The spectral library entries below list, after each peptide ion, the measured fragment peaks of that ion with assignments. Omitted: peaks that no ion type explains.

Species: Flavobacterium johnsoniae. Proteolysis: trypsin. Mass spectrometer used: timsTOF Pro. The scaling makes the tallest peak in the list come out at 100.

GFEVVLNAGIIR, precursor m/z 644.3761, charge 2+
288.20   2.7 = y2
306.14   3.5 = a3
334.14   34.4 = b3
355.23   1.3 = int. AGII
401.28   2.1 = y3
415.20   2.5 = b4-18
433.21   22.7 = b4
458.31   19.5 = y4
529.34   14.4 = y5
532.27   8.4 = b5
627.36   1.9 = b6-18
739.45   1.7 = y7-17
756.47   100.0 = y7
813.41   1.9 = b8-17
855.54   92.8 = y8
870.44   1.3 = b9-17
954.61   44.0 = y9
1065.65   2.1 = y10-18
1083.65   13.1 = y10
Posterior probability: 99%